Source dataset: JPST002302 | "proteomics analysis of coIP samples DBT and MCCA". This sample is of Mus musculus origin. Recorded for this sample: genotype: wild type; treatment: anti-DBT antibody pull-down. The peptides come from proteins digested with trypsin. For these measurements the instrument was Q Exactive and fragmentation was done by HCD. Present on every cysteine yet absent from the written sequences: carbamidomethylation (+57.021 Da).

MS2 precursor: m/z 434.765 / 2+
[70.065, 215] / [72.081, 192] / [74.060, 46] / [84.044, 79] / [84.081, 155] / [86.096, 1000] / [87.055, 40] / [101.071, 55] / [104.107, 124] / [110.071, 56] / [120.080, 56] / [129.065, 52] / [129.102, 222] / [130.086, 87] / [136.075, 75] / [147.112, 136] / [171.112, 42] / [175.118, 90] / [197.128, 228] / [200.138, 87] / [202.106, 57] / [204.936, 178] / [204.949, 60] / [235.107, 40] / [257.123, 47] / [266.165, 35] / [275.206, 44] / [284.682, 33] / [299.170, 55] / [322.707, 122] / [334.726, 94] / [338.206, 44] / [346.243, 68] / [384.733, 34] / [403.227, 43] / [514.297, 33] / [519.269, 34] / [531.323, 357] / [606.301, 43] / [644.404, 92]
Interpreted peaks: 86.096 = immonium L/I, 531.323 = y5, 197.128 = a2, 129.102 = y1-H2O, 84.081 = immonium K-NH3, 147.112 = y1, 322.707 = y6++, 644.404 = y6, 130.086 = y1-NH3, 200.138 = int AK, 84.044 = a1, 346.243 = y3, 101.071 = immonium Q, 299.170 = int LGQ, 257.123 = int GQA, 275.206 = y2, 338.206 = b3, 171.112 = int LG, 266.165 = y5++, 514.297 = y5-NH3
Top candidate: [Gln->pyro-Glu]-QILGQAKK
Match confidence: 99%
Other contenders: nothing close
Modified residues: cyclisation to pyroglutamate on the N-terminus; Chemical formula: C39H69N11O11; Explained intensity: 66%; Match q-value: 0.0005; Source protein: Cytochrome c oxidase subunit NDUFA4 (Ndufa4, Q62425); Residues: 4-11; Neutral mass: 867.515 Da